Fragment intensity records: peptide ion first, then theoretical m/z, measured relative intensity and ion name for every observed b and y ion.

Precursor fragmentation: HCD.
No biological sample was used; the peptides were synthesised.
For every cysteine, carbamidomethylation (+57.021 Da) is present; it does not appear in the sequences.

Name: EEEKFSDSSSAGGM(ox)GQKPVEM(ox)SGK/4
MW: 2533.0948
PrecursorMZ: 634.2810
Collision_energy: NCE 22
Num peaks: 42
259.092 3 b_2
291.166 1 y_3
382.186 1 y_7 2+
388.135 1 b_3
408.530 1 y_11 3+
427.537 2 y_12 3+
433.182 1 b_7 2+
438.202 1 y_4
446.234 1 y_8 2+
446.544 5 y_13 3+
470.223 12 y_14 3+
476.698 2 b_8 2+
499.234 21 y_15 3+
516.230 2 b_4
520.214 4 b_9 2+
528.245 7 y_16 3+
538.774 3 y_10 2+
557.255 3 y_17 3+
563.730 4 b_10 2+
567.244 1 y_5
591.253 2 b_17 3+
595.598 1 y_18 3+
599.249 2 b_11 2+
612.292 3 y_11 2+
627.760 1 b_12 2+
640.802 14 y_12 2+
663.298 1 b_5
669.313 100 y_13 2+
673.631 1 y_20 3+
704.832 48 y_14 2+
716.330 4 y_21 3+
748.348 43 y_15 2+
759.344 7 y_22 3+
763.365 3 y_7
791.864 11 y_16 2+
802.358 1 y_23 3+
835.380 3 y_17 2+
865.357 2 b_7
892.893 1 y_18 2+
952.389 2 b_8
1039.422 2 b_9
1126.453 1 b_10

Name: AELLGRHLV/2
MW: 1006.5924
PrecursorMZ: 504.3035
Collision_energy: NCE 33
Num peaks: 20
118.086 2 y_1
201.087 93 b_2
231.170 10 y_2
291.180 1 y_5 2+
314.171 30 b_3
347.722 12 y_6 2+
368.229 8 y_3
389.222 16 b_7 2+
404.264 25 y_7 2+
427.255 1 b_4
445.764 7 b_8 2+
468.785 7 y_8 2+
524.330 4 y_4
581.352 99 y_5
640.378 16 b_6
694.436 100 y_6
777.437 33 b_7
807.520 71 y_7
890.521 1 b_8
936.562 6 y_8

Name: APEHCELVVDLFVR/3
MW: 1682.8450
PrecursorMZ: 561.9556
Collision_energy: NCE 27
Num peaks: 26
169.097 3 b_2
175.119 6 y_1
267.674 3 y_4 2+
274.187 7 y_2
362.640 7 b_6 2+
374.721 11 y_6 2+
419.182 33 b_7 2+
421.256 30 y_3
424.255 1 y_7 2+
435.199 2 b_4
468.716 23 b_8 2+
518.250 4 b_9 2+
534.340 40 y_4
575.763 10 b_10 2+
595.229 2 b_5
649.367 100 y_5
724.272 15 b_6
748.435 92 y_6
758.385 3 y_12 2+
806.911 4 y_13 2+
837.356 66 b_7
847.504 19 y_7
936.424 53 b_8
960.588 2 y_8
1035.493 3 b_9
1150.520 6 b_10

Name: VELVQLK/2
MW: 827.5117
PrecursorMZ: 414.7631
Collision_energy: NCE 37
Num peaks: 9
147.113 60 y_1
229.118 98 b_2
244.166 5 y_4 2+
260.197 100 y_2
342.202 32 b_3
388.255 57 y_3
487.324 65 y_4
600.408 54 y_5
729.451 28 y_6

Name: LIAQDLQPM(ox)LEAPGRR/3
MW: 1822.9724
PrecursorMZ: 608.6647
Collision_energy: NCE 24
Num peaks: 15
175.119 1 y_1
227.175 23 b_2
243.151 1 y_4 2+
278.669 1 y_5 2+
298.213 4 b_3
426.271 2 b_4
521.777 8 y_9 2+
541.298 1 b_5
585.806 6 y_10 2+
642.348 11 y_11 2+
699.862 21 y_12 2+
763.891 19 y_13 2+
799.409 100 y_14 2+
855.951 5 y_15 2+
879.493 1 b_8

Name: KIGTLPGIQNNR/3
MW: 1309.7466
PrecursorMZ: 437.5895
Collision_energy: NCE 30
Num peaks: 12
175.119 11 y_1
242.186 3 b_2
289.162 8 y_2
399.714 36 y_7 2+
403.205 36 y_3
513.340 33 b_5
531.263 100 y_4
644.347 10 y_5
667.414 62 b_7
701.369 37 y_6
780.498 10 b_8
798.422 7 y_7

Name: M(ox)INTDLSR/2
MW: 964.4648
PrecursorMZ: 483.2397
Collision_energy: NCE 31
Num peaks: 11
175.119 9 y_1
261.127 15 b_2
262.151 11 y_2
296.158 1 y_5 2+
353.180 1 y_6 2+
375.170 4 b_3
375.235 24 y_3
490.262 14 y_4
591.310 29 y_5
705.353 100 y_6
818.437 14 y_7